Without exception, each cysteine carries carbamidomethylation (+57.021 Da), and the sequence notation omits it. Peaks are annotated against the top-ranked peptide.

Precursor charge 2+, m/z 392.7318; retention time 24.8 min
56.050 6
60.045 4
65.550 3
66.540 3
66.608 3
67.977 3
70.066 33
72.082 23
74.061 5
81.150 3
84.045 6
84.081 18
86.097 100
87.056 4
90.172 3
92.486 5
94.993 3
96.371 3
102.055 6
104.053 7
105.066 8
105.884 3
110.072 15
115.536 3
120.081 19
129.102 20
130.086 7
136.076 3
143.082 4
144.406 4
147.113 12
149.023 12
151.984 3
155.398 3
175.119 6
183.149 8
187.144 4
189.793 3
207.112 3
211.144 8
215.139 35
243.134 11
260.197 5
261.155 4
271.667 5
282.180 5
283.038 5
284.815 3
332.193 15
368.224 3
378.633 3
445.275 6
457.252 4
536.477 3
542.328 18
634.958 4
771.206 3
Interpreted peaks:
147.113	y1
261.155	y2
332.193	y3
445.275	y4
542.328	y5
271.667	y5^2+
243.134	b2
129.102	y1-H2O
130.086	y1-NH3
215.139	a2
183.149	internal PL-CO
211.144	internal PL
282.180	internal PLA
70.066	immonium P
84.045	immonium E-H2O
84.081	immonium K-NH3
86.097	immonium L/I
87.056	immonium N
102.055	immonium E
Match: LEPLANK
Posterior probability: 0.99
Could also be: -
Modified residues: none
Chemical formula: C35H61N9O11
Share of listed intensity explained: 61%
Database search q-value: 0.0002
Source protein: Cation-dependent mannose-6-phosphate receptor (M6PR, A0A671WC00)
Species: Sparus aurata
Neutral mass: 783.449 Da
Order not fixed by the main ion series: L1-E2

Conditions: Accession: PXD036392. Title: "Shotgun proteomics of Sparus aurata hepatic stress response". Organism(s): Sparus aurata. Conditions of this sample: material: liver; trial: net handling; time: 45 days. Proteolytic enzyme: trypsin. Instrument of acquisition: Q Exactive.